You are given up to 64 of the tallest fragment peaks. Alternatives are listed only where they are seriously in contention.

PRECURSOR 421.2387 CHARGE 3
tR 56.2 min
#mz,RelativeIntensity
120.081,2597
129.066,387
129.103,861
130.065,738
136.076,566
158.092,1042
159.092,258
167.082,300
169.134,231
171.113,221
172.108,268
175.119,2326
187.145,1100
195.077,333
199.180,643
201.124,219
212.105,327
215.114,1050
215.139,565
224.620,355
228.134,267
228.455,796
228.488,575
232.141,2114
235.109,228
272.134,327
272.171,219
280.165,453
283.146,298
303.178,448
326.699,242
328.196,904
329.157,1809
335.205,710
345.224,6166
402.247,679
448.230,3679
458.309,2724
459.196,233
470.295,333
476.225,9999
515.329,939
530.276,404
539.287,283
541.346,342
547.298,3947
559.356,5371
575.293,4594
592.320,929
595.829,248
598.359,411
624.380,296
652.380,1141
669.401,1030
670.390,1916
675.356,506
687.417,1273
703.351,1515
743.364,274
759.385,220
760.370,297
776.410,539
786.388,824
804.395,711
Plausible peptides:
1. RDGFVQTILGR (confidence 99%)
Modified residues: none
Chemical formula: C55H92N18O16
Calculated mass: 1260.6939 Da
Mass error: +0.3 ppm
Matched intensity: 80%
Backbone bonds with an ion: 9 of 10
Protein match: DNA polymerase theta (POLQ, O75417)
Position in protein: 2436-2446
Precursor neutral mass: 1260.694 Da
Stretches of unproven order: R1-D2
Fragment assignments: 476.225 (b4); 345.224 (y3); 559.356 (y5); 575.293 (b5); 547.298 (a5); 448.230 (a4); 458.309 (y4); 120.081 (Imm-F); 175.119 (y1); 232.141 (y2); 670.390 (y6-NH3); 329.157 (b3); 703.351 (b6); 687.417 (y6); 187.145 (int(TI-CO)); 215.114 (y2-NH3); 158.092 (y1-NH3); 669.401 (y6-H2O); 328.196 (y3-NH3); 786.388 (b7-H2O); 804.395 (b7); 335.205 (y6-H2O^2+); 215.139 (int(TI)); 776.410 (a7); 675.356 (a6); 541.346 (y5-H2O); 272.134 (b2); 228.134 (int(VQ)); 459.196 (b4-NH3); 171.113 (int(LG))

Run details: The biological material was derived from Homo sapiens. For digestion, trypsin was used. Fragment spectra were generated by HCD and measured on Orbitrap Exploris 480.